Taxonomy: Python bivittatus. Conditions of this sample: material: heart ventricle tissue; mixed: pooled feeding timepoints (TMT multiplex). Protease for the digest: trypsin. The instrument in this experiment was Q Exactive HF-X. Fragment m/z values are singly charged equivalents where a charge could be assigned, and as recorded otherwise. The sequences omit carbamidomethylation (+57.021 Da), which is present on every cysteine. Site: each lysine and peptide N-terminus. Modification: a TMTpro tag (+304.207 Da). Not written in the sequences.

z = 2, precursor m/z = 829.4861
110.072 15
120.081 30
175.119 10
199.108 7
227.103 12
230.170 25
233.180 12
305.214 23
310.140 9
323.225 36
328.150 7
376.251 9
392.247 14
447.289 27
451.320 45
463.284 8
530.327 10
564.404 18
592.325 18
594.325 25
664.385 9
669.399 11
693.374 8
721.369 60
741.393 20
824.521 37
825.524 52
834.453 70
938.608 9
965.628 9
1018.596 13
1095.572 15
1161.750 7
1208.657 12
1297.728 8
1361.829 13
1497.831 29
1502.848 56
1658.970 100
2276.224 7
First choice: SAEELPYLK
Confidence: 99%
Modified residues: only the fixed ones | Formula: C64[13C]14H126N12[15N]4O22 | Theoretical neutral mass: 1656.9584 Da | Neutral mass: 1656.958 Da
Ions assigned: 305.214 tag ion | 392.247 b1 | 451.320 y1 | 463.284 b2 | 564.404 y2 | 592.325 b3 | 693.374 a4 | 721.369 b4 | 824.521 y4 | 834.453 b5